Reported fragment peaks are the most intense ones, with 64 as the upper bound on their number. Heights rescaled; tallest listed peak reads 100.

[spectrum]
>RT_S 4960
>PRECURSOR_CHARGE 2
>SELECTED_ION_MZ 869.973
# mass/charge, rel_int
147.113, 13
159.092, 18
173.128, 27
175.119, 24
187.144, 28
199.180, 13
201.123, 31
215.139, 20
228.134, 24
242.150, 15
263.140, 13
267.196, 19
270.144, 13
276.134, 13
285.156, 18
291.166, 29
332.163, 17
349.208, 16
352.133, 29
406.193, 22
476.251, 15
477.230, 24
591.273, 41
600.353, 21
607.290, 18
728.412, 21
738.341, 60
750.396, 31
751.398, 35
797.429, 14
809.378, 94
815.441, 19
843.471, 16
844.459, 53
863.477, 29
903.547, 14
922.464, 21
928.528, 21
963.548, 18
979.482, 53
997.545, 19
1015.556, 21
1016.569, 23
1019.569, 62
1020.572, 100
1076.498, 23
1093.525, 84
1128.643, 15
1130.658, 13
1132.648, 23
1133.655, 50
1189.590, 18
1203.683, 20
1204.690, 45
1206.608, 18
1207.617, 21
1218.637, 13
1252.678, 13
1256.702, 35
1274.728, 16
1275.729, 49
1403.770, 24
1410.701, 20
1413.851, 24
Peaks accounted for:
y1: 175.12
b3: 352.13
b6: 607.29
y6: 750.40
y7: 863.48
y9: 1019.57
y10: 1132.65
y11: 1203.68
y12: 1274.73
Suggested sequence: MGYIAALGVLPSFMIR (confident)
Modifications: none; Theoretical neutral mass: 1737.9310 Da; Explained intensity: 14%; Cleavages seen: 8 of 15; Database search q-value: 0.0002

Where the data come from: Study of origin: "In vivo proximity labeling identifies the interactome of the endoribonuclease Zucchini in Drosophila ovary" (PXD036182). Material from Drosophila melanogaster was analysed. The sample: material: ovary; genotype: transgenic Zucchini-TurboID; treatment: bait: Zucchini-TurboID; extract: streptavidin-enriched biotinylated peptides. Digested with trypsin. Acquisition details: instrument Orbitrap Eclipse, fragmentation HCD.